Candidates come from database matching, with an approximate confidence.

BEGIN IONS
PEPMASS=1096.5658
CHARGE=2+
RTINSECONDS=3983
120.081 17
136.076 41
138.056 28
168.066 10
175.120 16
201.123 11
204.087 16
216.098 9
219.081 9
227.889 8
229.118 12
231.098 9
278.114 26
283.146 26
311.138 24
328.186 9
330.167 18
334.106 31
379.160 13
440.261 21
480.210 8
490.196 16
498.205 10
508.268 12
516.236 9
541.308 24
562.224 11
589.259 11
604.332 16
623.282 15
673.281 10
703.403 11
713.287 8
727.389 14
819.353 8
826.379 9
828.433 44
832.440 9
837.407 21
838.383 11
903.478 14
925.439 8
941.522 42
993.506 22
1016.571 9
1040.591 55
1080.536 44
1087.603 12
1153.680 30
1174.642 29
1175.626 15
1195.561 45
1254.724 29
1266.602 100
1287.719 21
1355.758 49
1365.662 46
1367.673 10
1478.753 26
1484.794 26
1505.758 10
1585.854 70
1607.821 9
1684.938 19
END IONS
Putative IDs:
- YNTEVTETTIVITWTPAPR | very strong, 99%
Modifications: none
Calculated mass: 2191.1161 Da
Source protein: Fibronectin (FN1, P02751)
Location: 1094-1112
Organism: Homo sapiens
Residues whose order the peaks leave open: Y1-N2, P16-P18
Peak identities: 1585.854 [y14]; 1040.591 [y9]; 1355.758 [y12]; 828.433 [y7]; 941.522 [y8]; 136.076 [Y immonium]; 1153.680 [y10]; 1254.724 [y11]; 1484.794 [y13]; 278.114 [b2]; 541.308 [y5]; 440.261 [y4]; 1684.938 [y15]; 330.167 [TEV internal]; 490.196 [b4-H2O]; 175.120 [y1]; 727.389 [y6]; 379.160 [b3]; 229.118 [EV internal]; 201.123 [VT internal]; 589.259 [b5-H2O]; 216.098 [NT internal]; 231.098 [TE internal]; 819.353 [b7-H2O]

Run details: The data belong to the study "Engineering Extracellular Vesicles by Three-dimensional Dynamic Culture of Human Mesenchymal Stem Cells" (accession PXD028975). Source organism: Homo sapiens. Sample details: strain: primary bone marrow mesenchymal stem cells; material: extracellular vesicles from conditioned medium; treatment: 3D dynamic aggregate culture; medium: alpha-MEM with 10% EV-depleted fetal bovine serum; extract: PEG precipitation, S-trap digest, high pH reversed-phase fractionation. Protein digestion was performed with trypsin. Mass spectrometer used: Q Exactive HF.